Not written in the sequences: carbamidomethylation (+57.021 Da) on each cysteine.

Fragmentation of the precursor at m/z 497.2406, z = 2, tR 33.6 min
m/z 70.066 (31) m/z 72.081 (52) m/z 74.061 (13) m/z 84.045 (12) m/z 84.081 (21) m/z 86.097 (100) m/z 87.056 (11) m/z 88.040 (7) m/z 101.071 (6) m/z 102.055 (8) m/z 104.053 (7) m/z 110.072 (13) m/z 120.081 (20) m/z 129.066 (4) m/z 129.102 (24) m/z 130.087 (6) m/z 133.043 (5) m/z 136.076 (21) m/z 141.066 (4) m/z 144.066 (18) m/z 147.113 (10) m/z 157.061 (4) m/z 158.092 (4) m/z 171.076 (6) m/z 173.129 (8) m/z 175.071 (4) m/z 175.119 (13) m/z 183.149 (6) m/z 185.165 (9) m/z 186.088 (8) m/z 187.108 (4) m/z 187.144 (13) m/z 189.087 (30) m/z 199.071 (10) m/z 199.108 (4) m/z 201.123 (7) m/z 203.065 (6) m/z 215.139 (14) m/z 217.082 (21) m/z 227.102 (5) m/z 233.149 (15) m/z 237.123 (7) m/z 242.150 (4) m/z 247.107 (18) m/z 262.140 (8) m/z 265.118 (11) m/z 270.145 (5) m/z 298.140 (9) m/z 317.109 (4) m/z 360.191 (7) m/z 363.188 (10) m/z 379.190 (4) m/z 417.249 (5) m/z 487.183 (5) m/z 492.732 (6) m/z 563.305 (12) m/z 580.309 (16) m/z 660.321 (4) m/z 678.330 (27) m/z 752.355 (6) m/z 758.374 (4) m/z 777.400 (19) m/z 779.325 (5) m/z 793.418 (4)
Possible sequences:
  DTVDSLTDK (firm, 99%)
Chemical formula: C40H68N10O19 | Calculated mass: 992.4662 Da | Precursor error: +0.4 ppm | Explained intensity: 55% | Bond coverage: 6 of 8 | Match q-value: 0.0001 | Protein: Uncharacterized protein (GL50803_0017249, A8BAF5) | Residues: 1107-1115 | Neutral mass: 992.467 Da | Residues the ladder does not order: D1-T2, S5-L6
Annotation:
m/z 70.066 (31)[unknown] m/z 72.081 (52)[imm V] m/z 74.061 (13)[imm T] m/z 84.045 (12)[unknown] m/z 84.081 (21)[imm K-NH3] m/z 86.097 (100)[imm L/I] m/z 87.056 (11)[unknown] m/z 88.040 (7)[a1+] m/z 101.071 (6)[unknown] m/z 102.055 (8)[unknown] m/z 104.053 (7)[unknown] m/z 110.072 (13)[unknown] m/z 120.081 (20)[unknown] m/z 129.066 (4)[unknown] m/z 129.102 (24)[y1-H2O+] m/z 130.087 (6)[y1-NH3+] m/z 133.043 (5)[unknown] m/z 136.076 (21)[unknown] m/z 141.066 (4)[unknown] m/z 144.066 (18)[unknown] m/z 147.113 (10)[y1+] m/z 157.061 (4)[unknown] m/z 158.092 (4)[unknown] m/z 171.076 (6)[unknown] m/z 173.129 (8)[int TV-CO] m/z 175.071 (4)[int DS-CO] m/z 175.119 (13)[unknown] m/z 183.149 (6)[unknown] m/z 185.165 (9)[unknown] m/z 186.088 (8)[unknown] m/z 187.108 (4)[unknown] m/z 187.144 (13)[int LT-CO] m/z 189.087 (30)[a2+] m/z 199.071 (10)[b2-H2O+] m/z 199.108 (4)[unknown] m/z 201.123 (7)[int TV] m/z 203.065 (6)[int DS] m/z 215.139 (14)[int LT] m/z 217.082 (21)[b2+] m/z 227.102 (5)[unknown] m/z 233.149 (15)[unknown] m/z 237.123 (7)[unknown] m/z 242.150 (4)[unknown] m/z 247.107 (18)[unknown] m/z 262.140 (8)[y2+] m/z 265.118 (11)[unknown] m/z 270.145 (5)[unknown] m/z 298.140 (9)[b3-H2O+] m/z 317.109 (4)[unknown] m/z 360.191 (7)[unknown] m/z 363.188 (10)[y3+] m/z 379.190 (4)[unknown] m/z 417.249 (5)[unknown] m/z 487.183 (5)[unknown] m/z 492.732 (6)[unknown] m/z 563.305 (12)[y5+] m/z 580.309 (16)[unknown] m/z 660.321 (4)[y6-H2O+] m/z 678.330 (27)[y6+] m/z 752.355 (6)[unknown] m/z 758.374 (4)[unknown] m/z 777.400 (19)[y7+] m/z 779.325 (5)[unknown] m/z 793.418 (4)[unknown]

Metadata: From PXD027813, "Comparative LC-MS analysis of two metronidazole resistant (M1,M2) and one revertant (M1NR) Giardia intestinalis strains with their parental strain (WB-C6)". Taxonomy: Giardia lamblia ATCC 50803. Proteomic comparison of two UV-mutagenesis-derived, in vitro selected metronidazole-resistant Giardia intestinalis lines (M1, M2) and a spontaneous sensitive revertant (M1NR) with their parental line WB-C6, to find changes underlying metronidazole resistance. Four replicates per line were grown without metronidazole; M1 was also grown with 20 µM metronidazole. Conditions of this sample: material: trophozoite cells; medium: TYI-S-33; strain: WB-C6; genotype: parental, metronidazole sensitive. enzyme=trypsin. Spectra were recorded on Q Exactive Plus using HCD fragmentation.